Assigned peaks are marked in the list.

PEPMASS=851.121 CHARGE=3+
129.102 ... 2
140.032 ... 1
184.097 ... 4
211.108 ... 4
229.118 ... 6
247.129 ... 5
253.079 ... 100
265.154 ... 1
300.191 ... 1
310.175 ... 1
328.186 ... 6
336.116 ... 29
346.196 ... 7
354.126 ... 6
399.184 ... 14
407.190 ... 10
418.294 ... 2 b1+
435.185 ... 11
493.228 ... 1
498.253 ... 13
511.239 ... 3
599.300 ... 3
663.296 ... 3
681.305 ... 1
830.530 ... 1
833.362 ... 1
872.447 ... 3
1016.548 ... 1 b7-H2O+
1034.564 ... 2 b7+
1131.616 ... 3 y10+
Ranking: {"[iTRAQ8plex]-ISLEEASIDSAPGYALEVNLR": "weak"}

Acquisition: Organism(s): Penaeus vannamei. Conditions of this sample: material: hepatopancreas; treatment: white spot syndrome virus infection; time: 12 h post infection. The digesting enzyme was trypsin. The instrument in this experiment was Q Exactive HF.